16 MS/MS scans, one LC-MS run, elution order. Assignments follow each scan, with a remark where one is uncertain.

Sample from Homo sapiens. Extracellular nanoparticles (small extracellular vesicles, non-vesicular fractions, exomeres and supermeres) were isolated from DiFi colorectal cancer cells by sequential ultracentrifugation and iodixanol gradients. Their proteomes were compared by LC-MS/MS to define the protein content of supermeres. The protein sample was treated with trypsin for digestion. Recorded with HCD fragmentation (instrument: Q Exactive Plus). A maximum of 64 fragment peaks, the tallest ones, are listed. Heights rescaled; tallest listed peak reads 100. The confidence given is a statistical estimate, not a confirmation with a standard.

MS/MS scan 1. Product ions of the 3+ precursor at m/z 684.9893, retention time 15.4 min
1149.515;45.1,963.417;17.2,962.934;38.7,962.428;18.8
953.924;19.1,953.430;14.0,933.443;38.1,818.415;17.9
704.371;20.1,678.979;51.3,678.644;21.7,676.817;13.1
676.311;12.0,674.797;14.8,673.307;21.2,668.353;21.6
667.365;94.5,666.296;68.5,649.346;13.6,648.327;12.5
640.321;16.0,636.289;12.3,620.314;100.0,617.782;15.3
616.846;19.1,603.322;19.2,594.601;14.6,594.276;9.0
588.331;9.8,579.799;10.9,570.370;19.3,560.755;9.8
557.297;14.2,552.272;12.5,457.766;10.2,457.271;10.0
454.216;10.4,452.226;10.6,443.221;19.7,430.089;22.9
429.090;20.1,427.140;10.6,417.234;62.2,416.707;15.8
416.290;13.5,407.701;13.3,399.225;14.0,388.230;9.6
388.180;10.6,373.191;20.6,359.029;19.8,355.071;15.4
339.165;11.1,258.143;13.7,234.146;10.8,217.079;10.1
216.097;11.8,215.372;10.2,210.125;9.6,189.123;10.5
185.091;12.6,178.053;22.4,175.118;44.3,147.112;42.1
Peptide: KPGSHTHSASEDNTTNNVR picked at isotope +1 - almost certain
Theoretical neutral mass: 2050.9417 Da | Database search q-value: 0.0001
Fragment assignments: 175.118 y1, 373.191 b7²⁺, 388.230 y3, 407.701 b8-H2O²⁺, 416.707 b8²⁺, 443.221 b9-H2O²⁺, 452.226 b9²⁺, 603.322 y5, 617.782 b12²⁺, 674.797 b13²⁺, 678.644 p-H2O³⁺, 678.979 p-NH3³⁺, 704.371 y6, 818.415 y7, 933.443 y8, 953.430 y18-H2O²⁺, 953.924 y18-NH3²⁺, 962.428 y18²⁺, 962.934 y18²⁺ isotope, 1149.515 y10

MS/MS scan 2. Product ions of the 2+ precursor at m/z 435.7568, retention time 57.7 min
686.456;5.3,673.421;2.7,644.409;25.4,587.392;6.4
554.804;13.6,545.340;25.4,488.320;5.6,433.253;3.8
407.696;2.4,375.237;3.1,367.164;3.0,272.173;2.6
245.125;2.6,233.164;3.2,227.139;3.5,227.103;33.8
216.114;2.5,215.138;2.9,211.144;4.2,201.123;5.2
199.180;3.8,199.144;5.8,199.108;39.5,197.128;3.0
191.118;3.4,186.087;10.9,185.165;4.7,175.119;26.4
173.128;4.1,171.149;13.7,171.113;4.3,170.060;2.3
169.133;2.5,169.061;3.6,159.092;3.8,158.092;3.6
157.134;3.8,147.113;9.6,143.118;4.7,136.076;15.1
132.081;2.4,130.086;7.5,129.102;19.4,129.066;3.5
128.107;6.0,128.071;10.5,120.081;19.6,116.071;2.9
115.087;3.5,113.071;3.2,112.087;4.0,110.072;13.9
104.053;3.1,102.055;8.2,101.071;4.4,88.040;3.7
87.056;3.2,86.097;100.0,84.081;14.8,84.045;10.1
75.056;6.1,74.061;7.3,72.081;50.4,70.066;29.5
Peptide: (+26.02)-AEVGLLSR - highly likely
Theoretical neutral mass: 869.4971 Da | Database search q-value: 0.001
Fragment assignments: 70.066 a1, 72.081 imm. V, 84.045 imm. E-H2O, 86.097 imm. L/I, 102.055 imm. E, 112.087 imm. R-NH3, 143.118 internal GL-CO, 158.092 y1-NH3, 171.113 internal GL, 173.128 internal LS-CO, 175.119 y1, 199.108 a2, 201.123 internal LS, 227.103 b2, 245.125 y2-NH3, 375.237 y3, 488.320 y4, 545.340 y5, 644.409 y6

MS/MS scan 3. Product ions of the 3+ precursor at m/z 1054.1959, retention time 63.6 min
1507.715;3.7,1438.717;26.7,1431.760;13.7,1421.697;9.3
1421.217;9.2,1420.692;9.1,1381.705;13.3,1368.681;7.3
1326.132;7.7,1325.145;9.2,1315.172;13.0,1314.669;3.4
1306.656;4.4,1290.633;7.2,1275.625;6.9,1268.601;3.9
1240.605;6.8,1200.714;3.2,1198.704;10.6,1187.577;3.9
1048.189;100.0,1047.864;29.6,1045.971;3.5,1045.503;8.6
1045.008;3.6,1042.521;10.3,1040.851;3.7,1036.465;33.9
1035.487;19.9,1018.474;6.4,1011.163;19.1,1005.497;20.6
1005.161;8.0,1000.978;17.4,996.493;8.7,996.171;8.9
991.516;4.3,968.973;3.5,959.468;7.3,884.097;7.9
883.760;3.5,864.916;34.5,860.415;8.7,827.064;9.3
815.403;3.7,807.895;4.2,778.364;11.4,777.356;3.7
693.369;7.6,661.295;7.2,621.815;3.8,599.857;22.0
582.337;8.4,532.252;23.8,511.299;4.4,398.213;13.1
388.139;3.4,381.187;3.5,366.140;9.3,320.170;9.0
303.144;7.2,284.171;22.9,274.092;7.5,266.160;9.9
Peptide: YRPDEQPSLRPHHDSSTFTLNVALNHK picked at isotope +1 - highly likely
Theoretical neutral mass: 3158.5646 Da | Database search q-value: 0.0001
Fragment assignments: 266.160 y2-H2O, 284.171 y2, 303.144 b2-NH3, 320.170 b2, 381.187 y3-NH3, 398.213 y3, 511.299 y4, 532.252 b4, 582.337 y5, 621.815 b10²⁺, 661.295 b5, 864.916 b14²⁺, 1047.864 p-H2O³⁺, 1048.189 p-NH3³⁺, 1314.669 y23²⁺, 1315.172 y23²⁺ isotope, 1325.145 b23²⁺, 1431.760 y13, 1438.717 b25²⁺

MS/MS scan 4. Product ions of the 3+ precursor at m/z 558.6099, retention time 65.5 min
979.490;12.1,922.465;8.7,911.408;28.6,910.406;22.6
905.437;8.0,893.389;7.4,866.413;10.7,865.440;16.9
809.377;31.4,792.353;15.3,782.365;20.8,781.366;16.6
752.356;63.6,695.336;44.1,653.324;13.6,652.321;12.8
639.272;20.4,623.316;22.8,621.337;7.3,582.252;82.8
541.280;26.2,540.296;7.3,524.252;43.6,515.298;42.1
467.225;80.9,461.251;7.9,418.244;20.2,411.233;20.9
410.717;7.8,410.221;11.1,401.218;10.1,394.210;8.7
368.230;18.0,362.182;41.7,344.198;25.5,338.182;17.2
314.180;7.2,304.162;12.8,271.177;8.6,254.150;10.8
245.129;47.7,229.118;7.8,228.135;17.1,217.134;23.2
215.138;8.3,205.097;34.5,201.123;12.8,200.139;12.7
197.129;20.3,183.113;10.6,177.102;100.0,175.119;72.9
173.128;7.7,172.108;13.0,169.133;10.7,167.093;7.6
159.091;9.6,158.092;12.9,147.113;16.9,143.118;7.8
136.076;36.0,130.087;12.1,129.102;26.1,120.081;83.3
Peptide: LTH(+57.02)DVELNLDYER - about even / (+57.02)-LTHDVELNLDYER - less likely
The doubt is over which residue is modified.
Fragment assignments (top candidate): 136.076 imm. Y, 158.092 y1-NH3, 175.119 y1, 197.129 b2-H2O, 215.138 b2, 304.162 y2, 467.225 y3, 524.252 b4, 582.252 y4, 623.316 b5, 695.336 y5, 752.356 b6, 792.353 y6-NH3, 809.377 y6, 865.440 b7, 905.437 y7-NH3, 922.465 y7, 979.490 b8

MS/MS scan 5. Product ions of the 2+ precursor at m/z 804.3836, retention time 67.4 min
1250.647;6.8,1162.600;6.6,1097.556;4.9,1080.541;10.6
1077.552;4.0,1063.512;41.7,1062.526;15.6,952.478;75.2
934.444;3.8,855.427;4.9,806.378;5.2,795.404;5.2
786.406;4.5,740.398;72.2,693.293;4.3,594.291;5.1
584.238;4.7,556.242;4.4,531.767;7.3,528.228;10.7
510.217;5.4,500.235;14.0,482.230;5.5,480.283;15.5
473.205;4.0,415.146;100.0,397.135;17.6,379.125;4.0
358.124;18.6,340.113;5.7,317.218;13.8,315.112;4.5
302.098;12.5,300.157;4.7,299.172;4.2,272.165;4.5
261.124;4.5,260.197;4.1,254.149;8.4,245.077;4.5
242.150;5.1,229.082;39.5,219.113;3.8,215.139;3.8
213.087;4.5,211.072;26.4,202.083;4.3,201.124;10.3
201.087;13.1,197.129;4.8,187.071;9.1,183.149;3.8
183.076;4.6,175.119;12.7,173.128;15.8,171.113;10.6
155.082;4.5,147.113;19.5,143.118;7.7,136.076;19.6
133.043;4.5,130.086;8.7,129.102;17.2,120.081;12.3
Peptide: (+42.01)-ADEGIQPDPYYGLK - more likely than not
Fragment assignments: 129.102 y1-H2O, 130.086 y1-NH3, 136.076 imm. Y, 143.118 internal GI-CO, 147.113 y1, 171.113 internal GI, 187.071 internal EG, 201.087 a2, 211.072 b2-H2O, 213.087 internal PD, 229.082 b2, 242.150 internal IQ, 245.077 internal DE, 260.197 y2, 261.124 internal PY, 299.172 internal GIQ, 300.157 internal EGI, 302.098 internal DEG, 317.218 y3, 340.113 b3-H2O, 358.124 b3, 397.135 b4-H2O, 415.146 b4, 473.205 internal PDPY, 480.283 y4, 500.235 a5, 510.217 b5-H2O, 528.228 b5, 531.767 y9-H2O²⁺, 594.291 internal PYYGL, 693.293 internal PDPYYG, 740.398 y6, 855.427 y7, 952.478 y8, 1062.526 y9-H2O, 1063.512 y9-NH3, 1080.541 y9, 1250.647 y11

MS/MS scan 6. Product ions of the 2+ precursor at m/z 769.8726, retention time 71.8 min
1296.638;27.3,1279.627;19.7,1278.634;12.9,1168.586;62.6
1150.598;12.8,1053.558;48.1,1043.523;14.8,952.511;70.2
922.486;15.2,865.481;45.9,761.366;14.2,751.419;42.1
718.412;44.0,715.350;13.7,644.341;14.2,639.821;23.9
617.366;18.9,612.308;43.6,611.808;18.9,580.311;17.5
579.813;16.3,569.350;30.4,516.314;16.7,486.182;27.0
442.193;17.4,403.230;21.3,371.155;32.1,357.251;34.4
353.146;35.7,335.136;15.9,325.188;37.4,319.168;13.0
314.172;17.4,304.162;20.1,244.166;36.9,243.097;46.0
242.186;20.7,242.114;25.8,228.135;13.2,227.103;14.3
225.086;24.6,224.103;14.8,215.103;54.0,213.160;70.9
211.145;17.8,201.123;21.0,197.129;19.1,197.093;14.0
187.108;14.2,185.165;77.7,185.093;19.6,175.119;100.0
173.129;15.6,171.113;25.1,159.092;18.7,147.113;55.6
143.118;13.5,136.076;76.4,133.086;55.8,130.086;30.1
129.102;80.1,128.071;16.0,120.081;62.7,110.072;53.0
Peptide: (+26.02)-ESQDTSFTTLVER - highly likely
Theoretical neutral mass: 1537.7260 Da | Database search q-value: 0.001
Fragment assignments: 120.081 imm. F, 128.071 a1, 175.119 y1, 185.165 internal LV-CO, 213.160 internal LV, 215.103 a2, 225.086 b2-H2O, 243.097 b2, 304.162 y2, 353.146 b3-H2O, 371.155 b3, 403.230 y3, 486.182 b4, 516.314 y4, 617.366 y5, 639.821 y11-H2O²⁺, 718.412 y6, 865.481 y7, 952.511 y8, 1053.558 y9, 1168.586 y10, 1278.634 y11-H2O, 1279.627 y11-NH3, 1296.638 y11

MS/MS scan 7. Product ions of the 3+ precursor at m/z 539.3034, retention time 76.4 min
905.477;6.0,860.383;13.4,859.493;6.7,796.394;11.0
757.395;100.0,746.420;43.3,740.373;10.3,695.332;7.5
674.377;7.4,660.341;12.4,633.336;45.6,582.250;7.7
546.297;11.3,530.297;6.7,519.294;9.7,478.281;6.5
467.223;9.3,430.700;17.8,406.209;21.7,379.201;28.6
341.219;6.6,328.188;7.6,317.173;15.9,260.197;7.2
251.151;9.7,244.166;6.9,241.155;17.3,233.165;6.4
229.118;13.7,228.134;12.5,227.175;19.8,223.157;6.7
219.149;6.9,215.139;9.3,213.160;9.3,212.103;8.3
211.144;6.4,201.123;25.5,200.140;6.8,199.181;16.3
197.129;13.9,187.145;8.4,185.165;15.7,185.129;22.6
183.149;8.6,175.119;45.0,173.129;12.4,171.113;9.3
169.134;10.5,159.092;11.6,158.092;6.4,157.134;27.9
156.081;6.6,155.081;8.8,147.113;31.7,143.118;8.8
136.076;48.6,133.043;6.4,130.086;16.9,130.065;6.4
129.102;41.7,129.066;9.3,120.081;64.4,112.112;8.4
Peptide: (+26.02)-ELHINLIPNKQDR - highly likely
Theoretical neutral mass: 1614.8842 Da | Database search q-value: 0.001
Fragment assignments: 158.092 y1-NH3, 175.119 y1, 241.155 a2, 317.173 b5²⁺, 341.219 internal INL, 379.201 y6²⁺, 406.209 b3, 478.281 internal LHIN, 519.294 b4, 546.297 y4, 633.336 b5, 660.341 y5, 674.377 y11²⁺, 740.373 y6-NH3, 746.420 b6, 757.395 y6

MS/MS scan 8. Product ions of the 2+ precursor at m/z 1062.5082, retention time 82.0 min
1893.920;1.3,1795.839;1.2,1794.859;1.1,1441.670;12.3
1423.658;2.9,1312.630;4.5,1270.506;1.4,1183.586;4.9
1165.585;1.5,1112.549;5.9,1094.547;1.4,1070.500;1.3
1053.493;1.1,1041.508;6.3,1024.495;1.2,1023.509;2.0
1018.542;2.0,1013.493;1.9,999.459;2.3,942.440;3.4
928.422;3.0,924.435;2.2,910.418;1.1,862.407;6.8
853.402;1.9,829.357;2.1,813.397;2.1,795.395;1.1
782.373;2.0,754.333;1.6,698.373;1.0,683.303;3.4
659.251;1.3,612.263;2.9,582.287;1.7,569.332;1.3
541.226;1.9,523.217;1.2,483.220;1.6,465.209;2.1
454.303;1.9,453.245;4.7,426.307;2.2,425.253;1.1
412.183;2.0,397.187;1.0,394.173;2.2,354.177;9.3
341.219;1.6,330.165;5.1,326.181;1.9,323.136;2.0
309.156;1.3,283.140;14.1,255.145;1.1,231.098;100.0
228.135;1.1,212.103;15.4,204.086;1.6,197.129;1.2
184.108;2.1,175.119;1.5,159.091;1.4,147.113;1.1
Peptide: LGLGIDEDEVAAEEPNAAVPD - almost certain
Theoretical neutral mass: 2122.9906 Da | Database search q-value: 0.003
Fragment assignments: 184.108 internal PN-CO, 197.129 internal VP, 212.103 internal PN, 228.135 internal GLG, 231.098 y2, 283.140 internal PNA, 330.165 y3, 341.219 b4, 354.177 internal PNAA, 412.183 internal EPNA, 426.307 a5, 453.245 internal PNAAV, 454.303 b5, 569.332 b6, 698.373 b7, 795.395 b8-H2O, 813.397 b8, 924.435 b9-H2O, 942.440 b9, 1023.509 b10-H2O, 1041.508 b10, 1053.493 p-H2O²⁺, 1094.547 b11-H2O, 1112.549 b11, 1165.585 b12-H2O, 1183.586 b12, 1312.630 b13, 1423.658 b14-H2O, 1441.670 b14, 1893.920 b19

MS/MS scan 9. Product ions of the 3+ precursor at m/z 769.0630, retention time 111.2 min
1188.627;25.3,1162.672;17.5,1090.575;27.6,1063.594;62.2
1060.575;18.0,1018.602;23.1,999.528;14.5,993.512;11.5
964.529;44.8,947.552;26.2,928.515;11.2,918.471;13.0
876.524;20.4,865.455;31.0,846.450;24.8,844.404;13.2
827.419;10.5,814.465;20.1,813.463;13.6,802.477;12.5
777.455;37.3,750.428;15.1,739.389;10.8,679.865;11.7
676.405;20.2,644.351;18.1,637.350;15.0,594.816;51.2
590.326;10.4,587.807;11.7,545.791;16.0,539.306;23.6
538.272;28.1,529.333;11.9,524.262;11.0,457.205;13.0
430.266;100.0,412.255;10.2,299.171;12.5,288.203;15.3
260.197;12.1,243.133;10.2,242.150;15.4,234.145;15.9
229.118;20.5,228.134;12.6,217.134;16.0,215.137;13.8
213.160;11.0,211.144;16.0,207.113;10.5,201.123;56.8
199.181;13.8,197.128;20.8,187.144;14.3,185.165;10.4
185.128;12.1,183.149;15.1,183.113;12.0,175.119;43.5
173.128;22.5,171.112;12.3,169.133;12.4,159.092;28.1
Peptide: none found

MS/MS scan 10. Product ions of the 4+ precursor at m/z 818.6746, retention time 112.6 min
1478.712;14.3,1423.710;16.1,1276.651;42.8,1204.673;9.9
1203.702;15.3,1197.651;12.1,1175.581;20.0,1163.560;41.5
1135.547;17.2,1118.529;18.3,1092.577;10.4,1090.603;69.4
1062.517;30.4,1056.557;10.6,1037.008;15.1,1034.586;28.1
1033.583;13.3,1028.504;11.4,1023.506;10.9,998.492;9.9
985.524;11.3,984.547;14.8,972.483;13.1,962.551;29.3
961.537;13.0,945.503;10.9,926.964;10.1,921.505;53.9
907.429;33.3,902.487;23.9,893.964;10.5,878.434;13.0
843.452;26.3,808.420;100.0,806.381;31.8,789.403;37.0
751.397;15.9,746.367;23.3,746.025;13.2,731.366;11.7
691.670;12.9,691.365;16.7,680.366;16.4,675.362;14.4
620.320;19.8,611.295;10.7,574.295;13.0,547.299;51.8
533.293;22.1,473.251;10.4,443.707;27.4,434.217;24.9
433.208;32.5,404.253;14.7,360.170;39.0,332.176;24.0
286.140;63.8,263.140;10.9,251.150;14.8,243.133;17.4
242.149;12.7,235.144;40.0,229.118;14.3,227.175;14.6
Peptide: not identified

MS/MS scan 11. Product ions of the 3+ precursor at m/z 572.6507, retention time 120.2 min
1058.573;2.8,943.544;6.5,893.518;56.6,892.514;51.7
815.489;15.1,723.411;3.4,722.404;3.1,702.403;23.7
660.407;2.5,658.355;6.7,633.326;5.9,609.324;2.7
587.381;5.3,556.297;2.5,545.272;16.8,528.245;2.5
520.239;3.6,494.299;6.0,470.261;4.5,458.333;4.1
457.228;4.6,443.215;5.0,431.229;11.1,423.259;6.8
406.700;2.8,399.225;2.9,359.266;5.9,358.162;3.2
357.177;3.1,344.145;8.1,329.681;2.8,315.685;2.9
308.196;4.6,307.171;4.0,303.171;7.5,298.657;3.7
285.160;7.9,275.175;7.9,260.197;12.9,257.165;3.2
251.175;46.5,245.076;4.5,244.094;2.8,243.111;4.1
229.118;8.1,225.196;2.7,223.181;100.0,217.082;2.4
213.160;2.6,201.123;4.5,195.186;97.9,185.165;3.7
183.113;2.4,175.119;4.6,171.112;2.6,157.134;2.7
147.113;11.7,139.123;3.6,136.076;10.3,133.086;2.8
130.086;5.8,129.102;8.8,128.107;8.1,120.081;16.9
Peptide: (+42.01)-IFQNLDGALDEVVLK - highly likely
Theoretical neutral mass: 1714.9142 Da | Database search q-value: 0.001
Fragment assignments: 120.081 imm. F, 128.107 a1, 129.102 y1-H2O, 130.086 y1-NH3, 147.113 y1, 244.094 internal DGA, 260.197 y2, 275.175 a2, 285.160 b2-H2O, 303.171 b2, 344.145 internal DEV, 357.177 internal LDGA, 358.162 internal LDE, 359.266 y3, 431.229 b3, 443.215 internal DEVV, 457.228 internal LDEV, 458.333 y4, 528.245 b4-NH3, 545.272 b4, 587.381 y5, 658.355 b5, 702.403 y6, 815.489 y7, 943.544 y9, 1058.573 y10

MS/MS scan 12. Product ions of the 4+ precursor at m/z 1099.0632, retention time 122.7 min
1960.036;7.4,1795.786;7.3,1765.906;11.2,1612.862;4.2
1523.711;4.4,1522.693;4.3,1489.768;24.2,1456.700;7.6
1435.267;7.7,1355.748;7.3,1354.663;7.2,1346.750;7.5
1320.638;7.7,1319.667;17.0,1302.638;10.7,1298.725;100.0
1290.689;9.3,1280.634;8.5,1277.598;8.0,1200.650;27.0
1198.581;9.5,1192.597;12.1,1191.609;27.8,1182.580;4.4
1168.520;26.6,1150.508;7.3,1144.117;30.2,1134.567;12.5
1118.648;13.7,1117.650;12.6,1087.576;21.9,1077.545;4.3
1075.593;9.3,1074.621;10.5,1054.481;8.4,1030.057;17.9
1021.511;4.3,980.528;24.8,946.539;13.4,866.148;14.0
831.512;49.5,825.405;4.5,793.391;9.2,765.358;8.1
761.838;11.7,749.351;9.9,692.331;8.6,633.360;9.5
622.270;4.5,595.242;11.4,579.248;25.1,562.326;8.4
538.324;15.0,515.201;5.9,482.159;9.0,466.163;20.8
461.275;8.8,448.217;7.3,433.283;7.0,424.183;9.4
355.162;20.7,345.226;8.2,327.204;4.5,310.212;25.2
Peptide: LALYTAC(+57.02)GGM(+15.99)NPQEC(+57.02)LPVILDVGTENEELLKDPLYIGLR picked at isotope +2 - highly likely
Theoretical neutral mass: 4390.1899 Da | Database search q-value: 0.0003
Fragment assignments: 310.212 internal LPV, 345.226 y3, 355.162 internal PQE, 433.283 a4, 461.275 b4, 538.324 internal PVILD, 562.326 b5, 633.360 b6, 793.391 b7, 831.512 y7, 866.148 y23³⁺, 946.539 y8, 980.528 y17²⁺, 1030.057 y18²⁺, 1054.481 b10, 1074.621 y9, 1087.576 y19²⁺, 1144.117 y20²⁺, 1150.508 b11-H2O, 1168.520 b11, 1200.650 y21²⁺, 1298.725 y23²⁺, 1346.750 y24-NH3²⁺, 1435.267 y25²⁺, 1522.693 b14, 1795.786 b16, 1960.036 y17

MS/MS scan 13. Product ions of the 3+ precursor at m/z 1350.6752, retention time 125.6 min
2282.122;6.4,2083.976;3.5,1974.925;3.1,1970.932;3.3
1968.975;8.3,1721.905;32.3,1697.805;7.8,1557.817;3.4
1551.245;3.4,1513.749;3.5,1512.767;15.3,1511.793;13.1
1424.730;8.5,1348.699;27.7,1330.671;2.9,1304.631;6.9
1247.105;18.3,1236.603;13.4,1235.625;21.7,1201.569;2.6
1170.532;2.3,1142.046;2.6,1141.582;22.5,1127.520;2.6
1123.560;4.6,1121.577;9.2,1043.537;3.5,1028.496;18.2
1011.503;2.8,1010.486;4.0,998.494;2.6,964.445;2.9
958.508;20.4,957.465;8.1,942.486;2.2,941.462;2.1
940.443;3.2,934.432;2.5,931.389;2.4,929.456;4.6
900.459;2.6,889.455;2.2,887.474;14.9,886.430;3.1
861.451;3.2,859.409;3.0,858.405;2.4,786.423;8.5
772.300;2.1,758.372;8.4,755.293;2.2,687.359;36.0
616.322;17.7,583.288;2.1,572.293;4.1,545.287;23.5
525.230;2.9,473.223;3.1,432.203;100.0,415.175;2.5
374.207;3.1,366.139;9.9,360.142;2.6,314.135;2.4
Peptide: VTEELWQAALSTLNPNPTDSC(+57.02)PLYLNYATVAALPC(+57.02)R picked at isotope +1 - more likely than not / VTEELWQAALSTLN(+0.98)PNPTDSC(+57.02)PLYLNYATVAALPC(+57.02)R - less likely
Either deamidation, or the instrument picked a heavier isotope.
Fragment assignments (top candidate): 314.135 internal PTD, 360.142 internal TEE, 374.207 internal PLY, 415.175 y3-NH3, 432.203 y3, 473.223 internal TEEL, 525.230 internal PNPTD, 545.287 y4, 572.293 b5, 616.322 y5, 687.359 y6, 758.372 b6, 786.423 y7, 861.451 y15²⁺, 886.430 b7, 887.474 y8, 940.443 b8-NH3, 941.462 y16²⁺, 957.465 b8, 958.508 y9, 1010.486 b9-H2O, 1028.496 b9, 1121.577 y10, 1123.560 b10-H2O, 1141.582 b10, 1235.625 y11, 1247.105 y22²⁺, 1330.671 y12-H2O, 1348.699 y12, 1424.730 b13-H2O, 1511.793 y13, 1721.905 y15, 1968.975 y17, 2083.976 y18, 2282.122 y20

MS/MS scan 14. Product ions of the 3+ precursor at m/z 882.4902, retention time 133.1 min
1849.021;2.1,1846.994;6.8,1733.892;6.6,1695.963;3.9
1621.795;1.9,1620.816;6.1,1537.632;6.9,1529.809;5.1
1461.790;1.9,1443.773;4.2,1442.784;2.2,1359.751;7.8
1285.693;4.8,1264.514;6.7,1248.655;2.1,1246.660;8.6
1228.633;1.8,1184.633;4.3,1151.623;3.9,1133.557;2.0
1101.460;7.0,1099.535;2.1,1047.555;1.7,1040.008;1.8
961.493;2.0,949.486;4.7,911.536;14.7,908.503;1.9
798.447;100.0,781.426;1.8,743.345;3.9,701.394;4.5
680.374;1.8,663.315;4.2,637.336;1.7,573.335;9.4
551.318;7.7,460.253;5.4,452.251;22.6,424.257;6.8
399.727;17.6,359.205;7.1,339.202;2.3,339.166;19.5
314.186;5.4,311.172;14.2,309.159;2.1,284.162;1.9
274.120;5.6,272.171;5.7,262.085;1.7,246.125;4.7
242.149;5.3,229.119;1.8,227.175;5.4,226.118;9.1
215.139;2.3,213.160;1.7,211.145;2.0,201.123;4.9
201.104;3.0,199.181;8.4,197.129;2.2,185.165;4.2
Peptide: no confident match

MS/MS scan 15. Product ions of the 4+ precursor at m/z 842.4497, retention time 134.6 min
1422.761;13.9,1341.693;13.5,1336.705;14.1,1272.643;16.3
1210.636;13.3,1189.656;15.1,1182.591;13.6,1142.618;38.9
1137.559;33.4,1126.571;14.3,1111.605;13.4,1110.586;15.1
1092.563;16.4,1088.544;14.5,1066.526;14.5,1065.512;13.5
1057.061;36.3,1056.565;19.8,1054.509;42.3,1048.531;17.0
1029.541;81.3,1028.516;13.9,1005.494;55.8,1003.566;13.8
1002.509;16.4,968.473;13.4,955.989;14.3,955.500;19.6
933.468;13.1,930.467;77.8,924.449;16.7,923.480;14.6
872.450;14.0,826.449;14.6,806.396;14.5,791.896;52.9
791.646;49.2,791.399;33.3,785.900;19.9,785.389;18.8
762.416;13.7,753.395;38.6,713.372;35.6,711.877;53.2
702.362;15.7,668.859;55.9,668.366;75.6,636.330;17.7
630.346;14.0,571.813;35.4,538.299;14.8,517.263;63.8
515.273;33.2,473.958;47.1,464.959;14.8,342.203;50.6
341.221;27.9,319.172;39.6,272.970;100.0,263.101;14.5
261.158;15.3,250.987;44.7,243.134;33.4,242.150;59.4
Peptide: (+42.01)-RNELFLDVLESVNLLM(+15.99)SPQGQVLSAHVSGR - less likely
Fragment assignments: 319.172 y3, 341.221 internal NLL, 342.203 internal VLE, 515.273 b8²⁺, 571.813 b9²⁺, 636.330 b10²⁺, 668.366 y13²⁺, 702.362 b5, 711.877 y14²⁺, 713.372 y7, 753.395 y15-CH4SO²⁺, 785.389 y15²⁺, 826.449 y8, 930.467 b7, 955.500 y18²⁺, 1029.541 b8, 1048.531 y20²⁺, 1110.586 y11, 1142.618 b9, 1210.636 y23-NH3²⁺, 1341.693 b11-NH3, 1422.761 y14

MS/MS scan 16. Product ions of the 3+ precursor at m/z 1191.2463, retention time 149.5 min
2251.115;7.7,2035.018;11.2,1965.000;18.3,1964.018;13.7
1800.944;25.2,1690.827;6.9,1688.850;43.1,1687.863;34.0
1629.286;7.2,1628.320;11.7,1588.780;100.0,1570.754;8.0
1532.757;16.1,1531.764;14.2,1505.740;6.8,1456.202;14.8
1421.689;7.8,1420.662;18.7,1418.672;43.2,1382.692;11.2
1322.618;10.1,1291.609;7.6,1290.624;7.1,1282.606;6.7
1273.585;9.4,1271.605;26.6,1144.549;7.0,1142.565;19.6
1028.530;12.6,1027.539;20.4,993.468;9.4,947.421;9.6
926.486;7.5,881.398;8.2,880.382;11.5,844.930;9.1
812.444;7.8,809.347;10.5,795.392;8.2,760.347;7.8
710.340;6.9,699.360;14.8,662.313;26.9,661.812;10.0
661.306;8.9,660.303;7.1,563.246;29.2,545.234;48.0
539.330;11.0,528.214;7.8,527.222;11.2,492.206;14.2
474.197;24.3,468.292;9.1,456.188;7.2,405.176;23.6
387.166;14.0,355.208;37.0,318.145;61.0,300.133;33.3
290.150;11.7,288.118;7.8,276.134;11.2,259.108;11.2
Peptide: (+42.01)-FQSSAVM(+15.99)ALQEASEAYLVGLFEDTNLC(+57.02)AIHAK - highly likely
Theoretical neutral mass: 3570.7011 Da | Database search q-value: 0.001
Fragment assignments: 288.118 internal EAS, 290.150 a2, 300.133 b2-H2O, 318.145 b2, 355.208 y3, 387.166 b3-H2O, 405.176 b3, 468.292 y4, 474.197 b4-H2O, 492.206 b4, 539.330 y5, 545.234 b5-H2O, 563.246 b5, 662.313 b6, 699.360 y6, 809.347 b7, 812.444 y7, 880.382 b8, 926.486 y8, 993.468 b9, 1027.539 y9, 1142.565 y10, 1271.605 y11, 1418.672 y12, 1531.764 y13, 1532.757 y13 isotope, 1570.754 y14-H2O, 1588.780 y14, 1687.863 y15, 1800.944 y16, 1964.018 y17, 2035.018 y18, 2251.115 y20